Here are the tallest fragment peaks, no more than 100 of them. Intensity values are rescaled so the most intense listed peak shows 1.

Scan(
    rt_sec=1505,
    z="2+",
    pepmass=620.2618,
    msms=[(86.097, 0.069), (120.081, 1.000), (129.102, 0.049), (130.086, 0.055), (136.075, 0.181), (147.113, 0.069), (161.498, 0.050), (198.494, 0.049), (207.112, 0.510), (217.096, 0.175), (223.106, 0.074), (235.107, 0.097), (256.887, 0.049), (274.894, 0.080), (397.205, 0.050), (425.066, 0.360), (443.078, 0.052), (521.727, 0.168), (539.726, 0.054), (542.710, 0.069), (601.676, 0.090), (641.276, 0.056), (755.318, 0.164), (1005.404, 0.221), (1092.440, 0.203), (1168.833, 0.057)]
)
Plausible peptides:
* FSSYNEDYSK | 0.99
Mods: none | Chemical formula: C55H74N12O21 | Mass error: -0.1 ppm | Intensity explained: 70% | Bond coverage: 6 of 9 | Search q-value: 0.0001 | Protein match: E3 ubiquitin-protein ligase HEL2 (HEL2, Q05580) | Protein positions: 389-398 | Protein's organism: Saccharomyces cerevisiae | Precursor neutral mass: 1238.509 Da | Residues the ladder does not order: S3-Y4, E6-D7, Y8-S9
Peak assignments: y1 at 147.113; y3 at 397.205; y5 at 641.276; y6 at 755.318; y8 at 1005.404; y9 at 1092.440; b2 at 235.107; y1-H2O at 129.102; y1-NH3 at 130.086; b2-H2O at 217.096; a2 at 207.112; imm(F) at 120.081; imm(Y) at 136.075

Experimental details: Organism: Saccharomyces cerevisiae. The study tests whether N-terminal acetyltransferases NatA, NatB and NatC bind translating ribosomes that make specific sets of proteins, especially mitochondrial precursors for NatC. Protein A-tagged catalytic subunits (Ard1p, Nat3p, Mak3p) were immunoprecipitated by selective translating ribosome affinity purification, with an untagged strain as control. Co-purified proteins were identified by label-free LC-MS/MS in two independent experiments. Sample details: strain: BY4741; material: cells; genotype: NAT3-protein A tagged; treatment: bait Nat3p (NatB); extract: IgG affinity purification of translating ribosomes (sel-TRAP). The sample was digested using trypsin. The mass spectrometer used was Q Exactive, with HCD as the fragmentation method.